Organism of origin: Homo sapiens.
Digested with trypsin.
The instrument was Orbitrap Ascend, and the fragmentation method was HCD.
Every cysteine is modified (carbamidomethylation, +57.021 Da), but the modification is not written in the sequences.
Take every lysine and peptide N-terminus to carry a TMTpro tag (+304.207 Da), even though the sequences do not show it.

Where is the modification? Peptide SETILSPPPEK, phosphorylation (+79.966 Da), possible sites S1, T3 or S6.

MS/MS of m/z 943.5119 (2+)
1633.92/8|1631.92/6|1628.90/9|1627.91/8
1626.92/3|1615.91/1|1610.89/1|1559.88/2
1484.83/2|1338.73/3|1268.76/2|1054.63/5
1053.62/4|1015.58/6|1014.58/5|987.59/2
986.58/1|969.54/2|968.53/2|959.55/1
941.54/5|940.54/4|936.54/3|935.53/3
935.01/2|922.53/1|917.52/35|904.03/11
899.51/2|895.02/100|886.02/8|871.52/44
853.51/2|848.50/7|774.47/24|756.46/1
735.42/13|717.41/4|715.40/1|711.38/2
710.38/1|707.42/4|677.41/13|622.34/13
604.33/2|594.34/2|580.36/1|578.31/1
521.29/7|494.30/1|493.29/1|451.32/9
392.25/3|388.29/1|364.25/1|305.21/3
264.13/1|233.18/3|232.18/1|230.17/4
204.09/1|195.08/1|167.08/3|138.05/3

The modification is on S6: SETILS[Phospho]PPPEK. For b3+ at 622.34, b4+ at 735.42 and b5+ at 848.50, S6 gives a match and placement on T3 gives none. Checked against b3+ at 622.34, b4+ at 735.42 and b5+ at 848.50: S6 fits, no fit for S1.

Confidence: very high
Interpreted peaks:
871.52 → y5+
917.52 → b6-H3PO4+
774.47 → y4+
677.41 → y3+
735.42 → b4+
622.34 → b3+
451.32 → y1+
848.50 → b5+
521.29 → b2+
1015.58 → b7-H3PO4+ isotope
1054.63 → y7-H3PO4+ isotope
1014.58 → b7-H3PO4+
1053.62 → y7-H3PO4+
717.41 → b4-H2O+
707.42 → a4+
940.54 → y6-H3PO4+
392.25 → b1+
305.21 → tag ion
604.33 → b3-H2O+
935.01 → precursor-NH3++
853.51 → y5-H2O+
594.34 → a3+
493.29 → a2+
756.46 → y4-H2O+
364.25 → a1+
580.36 → y2+